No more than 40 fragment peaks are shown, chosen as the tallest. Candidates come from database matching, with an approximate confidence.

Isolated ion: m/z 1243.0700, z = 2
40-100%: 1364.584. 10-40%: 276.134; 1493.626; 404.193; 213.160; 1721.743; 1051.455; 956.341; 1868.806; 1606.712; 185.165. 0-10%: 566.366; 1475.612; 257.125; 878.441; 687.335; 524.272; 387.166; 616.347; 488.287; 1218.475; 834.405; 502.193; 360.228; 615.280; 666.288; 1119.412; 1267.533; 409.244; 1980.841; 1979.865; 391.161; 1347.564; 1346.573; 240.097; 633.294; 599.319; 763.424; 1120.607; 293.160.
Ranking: {"LVFQQFDLEPSEGC(+57.02)FYDYVK at M+1": "probable"}
Mods: carbamidomethylation on C14
Theoretical neutral mass: 2483.1355 Da
Intensity explained: 79%
Protein: Complement C1r subcomponent (C1R, P00736)
Protein positions: 58-77
Protein's organism: Homo sapiens
Precursor neutral mass: 2484.125 Da (M+1 peak)
Fragment matches:
m/z 409.24: y3
m/z 524.27: y4
m/z 687.34: y5
m/z 834.41: y6
m/z 1051.46: y8
m/z 1267.53: y10
m/z 1364.58: y11
m/z 1493.63: y12
m/z 1606.71: y13
m/z 1721.74: y14
m/z 1868.81: y15
m/z 213.16: b2
m/z 360.23: b3
m/z 488.29: b4
m/z 616.35: b5
m/z 878.44: b7
m/z 1346.57: y11-H2O
m/z 1347.56: y11-NH3
m/z 1475.61: y12-H2O
m/z 599.32: b5-NH3
m/z 185.17: a2
m/z 257.13: int QQ
m/z 276.13: int FQ
m/z 391.16: int QFD
m/z 404.19: int FQQ

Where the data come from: This one is from Homo sapiens. The peptides come from proteins digested with trypsin. For these spectra the fragmentation method was HCD.